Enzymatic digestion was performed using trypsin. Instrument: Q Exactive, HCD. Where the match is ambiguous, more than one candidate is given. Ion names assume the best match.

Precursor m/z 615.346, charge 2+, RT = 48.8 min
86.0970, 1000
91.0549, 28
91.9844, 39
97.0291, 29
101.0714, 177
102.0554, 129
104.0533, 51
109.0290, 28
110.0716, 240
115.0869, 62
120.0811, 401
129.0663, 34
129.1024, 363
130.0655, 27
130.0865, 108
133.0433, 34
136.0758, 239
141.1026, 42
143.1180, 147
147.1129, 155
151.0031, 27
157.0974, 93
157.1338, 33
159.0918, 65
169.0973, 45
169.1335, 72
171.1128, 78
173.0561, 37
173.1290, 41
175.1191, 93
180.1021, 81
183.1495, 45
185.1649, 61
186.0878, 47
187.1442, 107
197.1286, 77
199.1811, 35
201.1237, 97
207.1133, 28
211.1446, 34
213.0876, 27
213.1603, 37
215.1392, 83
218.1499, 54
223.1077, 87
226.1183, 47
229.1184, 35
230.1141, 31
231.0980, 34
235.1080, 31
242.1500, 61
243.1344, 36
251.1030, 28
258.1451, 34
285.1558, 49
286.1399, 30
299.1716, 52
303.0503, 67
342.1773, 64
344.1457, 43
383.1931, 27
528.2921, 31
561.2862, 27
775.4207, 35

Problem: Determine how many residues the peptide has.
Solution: 11 residues long.

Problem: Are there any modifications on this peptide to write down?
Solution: Yes, as follows: carbamylation on the N-terminus.

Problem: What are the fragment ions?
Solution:
m/z 86.0970: imm L/I
m/z 101.0714: imm Q
m/z 129.1024: a1
m/z 130.0865: y1-NH3
m/z 147.1129: y1
m/z 157.0974: b1
m/z 201.1237: y2-NH3
m/z 218.1499: y2
m/z 285.1558: b2
m/z 299.1716: int. QGL
m/z 342.1773: b3
m/z 344.1457: int. IDD
m/z 528.2921: y10-H2O 2+
m/z 561.2862: y5
m/z 775.4207: y7

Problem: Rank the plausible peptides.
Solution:
#1 (+43.01)-IQGLTIDDIAK (90%)

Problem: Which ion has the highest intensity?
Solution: The signal at m/z 86.0970 corresponds to imm L/I, namely the immonium ion of leucine or isoleucine.

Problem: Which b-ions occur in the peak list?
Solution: b1, b2 and b3.